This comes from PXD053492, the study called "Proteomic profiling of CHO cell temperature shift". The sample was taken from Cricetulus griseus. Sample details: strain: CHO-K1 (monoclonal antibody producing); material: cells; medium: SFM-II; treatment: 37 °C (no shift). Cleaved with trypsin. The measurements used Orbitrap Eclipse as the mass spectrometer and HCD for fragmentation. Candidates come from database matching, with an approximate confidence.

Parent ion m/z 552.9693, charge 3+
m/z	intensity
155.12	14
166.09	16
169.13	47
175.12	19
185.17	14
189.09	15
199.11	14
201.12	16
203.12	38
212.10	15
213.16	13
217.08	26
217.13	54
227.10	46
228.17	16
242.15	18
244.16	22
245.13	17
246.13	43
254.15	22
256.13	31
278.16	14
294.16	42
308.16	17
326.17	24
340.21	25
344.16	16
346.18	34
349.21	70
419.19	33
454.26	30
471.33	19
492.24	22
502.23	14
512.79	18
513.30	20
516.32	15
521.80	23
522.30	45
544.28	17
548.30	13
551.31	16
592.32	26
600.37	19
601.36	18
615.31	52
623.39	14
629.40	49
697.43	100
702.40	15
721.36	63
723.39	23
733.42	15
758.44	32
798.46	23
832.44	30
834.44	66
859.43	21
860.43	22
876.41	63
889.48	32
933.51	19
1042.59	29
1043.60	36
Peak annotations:
mz,ion
244.16,y_2
471.33,y_4
600.37,y_5
697.43,y_6
349.21,y_6 2+
798.46,y_7
1042.59,y_9
521.80,y_9 2+
201.12,b_2
419.19,b_4
615.31,b_6
859.43,b_8
340.21,y_6-H2O 2+
512.79,y_9-H2O 2+
513.30,y_9-NH3 2+
254.15,b_3-H2O
551.31,b_6-CH4SO
326.17,internal PEV
344.16,internal M[+15.9949]PV
346.18,internal PFT
454.26,internal PEVK
860.43,b_8 isotope
1043.60,y_9 isotope
Match: LSAM[+15.9949]PVPFTPEVKPK
Estimated confidence: almost certain
Competing matches: none found
PTMs: oxidation on M4
Chemical formula: C77H125N17O21S
Precursor mass error: -5.8 ppm
Backbone bonds with an ion: 8 of 14
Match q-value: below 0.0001